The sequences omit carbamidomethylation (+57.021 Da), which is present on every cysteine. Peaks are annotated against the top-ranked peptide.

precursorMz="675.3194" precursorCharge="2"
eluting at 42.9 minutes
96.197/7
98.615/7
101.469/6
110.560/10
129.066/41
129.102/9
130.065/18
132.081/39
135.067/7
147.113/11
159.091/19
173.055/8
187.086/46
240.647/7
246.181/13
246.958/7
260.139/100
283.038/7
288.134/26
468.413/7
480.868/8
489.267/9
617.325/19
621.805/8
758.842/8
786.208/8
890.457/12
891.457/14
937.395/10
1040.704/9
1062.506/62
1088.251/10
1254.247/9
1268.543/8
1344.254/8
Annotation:
260.139  a2
1062.506  y10
288.134  b2
159.091  W immonium
617.325  y5
246.181  y2
890.457  y8
147.113  y1
489.267  y4
129.102  y1-H2O
173.055  internal GD
First choice: TWGDSSVQQDVK
How sure: 0.99
Formula: C57H88N16O22 | Share of listed intensity explained: 48% | Bonds covered: 6 of 11 | Source protein: Endoplasmic reticulum chaperone BIP (HSPA5, A0A671V0X6) | Observed mass: 1348.624 Da

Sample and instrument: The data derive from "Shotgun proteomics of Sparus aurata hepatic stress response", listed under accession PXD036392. The origin of the sample is Sparus aurata. Enzymatic digestion was performed using trypsin. The measurements were made on Q Exactive.